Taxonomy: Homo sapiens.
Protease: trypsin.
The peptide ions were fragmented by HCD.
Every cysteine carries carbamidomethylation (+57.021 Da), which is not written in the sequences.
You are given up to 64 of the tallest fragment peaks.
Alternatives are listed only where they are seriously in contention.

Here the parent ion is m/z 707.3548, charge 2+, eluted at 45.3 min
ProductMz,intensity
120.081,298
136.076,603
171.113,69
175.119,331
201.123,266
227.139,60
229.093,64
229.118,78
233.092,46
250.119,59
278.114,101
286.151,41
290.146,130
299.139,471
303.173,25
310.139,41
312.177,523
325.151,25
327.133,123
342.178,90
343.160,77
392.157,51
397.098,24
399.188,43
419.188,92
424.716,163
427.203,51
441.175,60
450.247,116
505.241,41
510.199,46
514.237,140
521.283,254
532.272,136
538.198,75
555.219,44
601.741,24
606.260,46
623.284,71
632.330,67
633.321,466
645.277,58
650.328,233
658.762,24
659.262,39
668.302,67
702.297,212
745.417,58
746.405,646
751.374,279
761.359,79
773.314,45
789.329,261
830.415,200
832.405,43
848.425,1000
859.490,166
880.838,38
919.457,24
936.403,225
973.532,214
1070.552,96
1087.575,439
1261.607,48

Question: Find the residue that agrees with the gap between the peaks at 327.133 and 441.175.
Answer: The distance between the peaks is 114.042, which fits the residue mass of asparagine (N), 114.043.

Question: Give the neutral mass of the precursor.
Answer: Applying (m/z − 1.00728) × 2 yields 1412.695 Da.

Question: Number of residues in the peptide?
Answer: 11 residues.

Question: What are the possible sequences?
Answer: YYNNLLTIQ(deam)DR - 99%

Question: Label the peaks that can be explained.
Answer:
746.41 y6
136.08 immonium Y
299.14 a2
633.32 y5
1087.58 y9
175.12 y1
973.53 y8
859.49 y7
532.27 y4
290.15 y2
327.13 b2
278.11 int(YN)
1070.55 y9-NH3
419.19 y3
342.18 int(NNL)
538.20 b4-NH3
668.30 b5
229.09 int(NN)
441.18 b3
250.12 int(YN-CO)
392.16 int(YNN)
555.22 b4
505.24 int(YNNL)

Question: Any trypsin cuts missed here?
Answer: Missed cleavages: none.

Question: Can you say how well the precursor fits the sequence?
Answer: Using the theoretical m/z of 707.3541, one obtains an error of +1.0 ppm.

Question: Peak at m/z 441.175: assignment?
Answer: m/z 441.175 is identified as b3, representing the first 3 residues (YYN), charge 1+.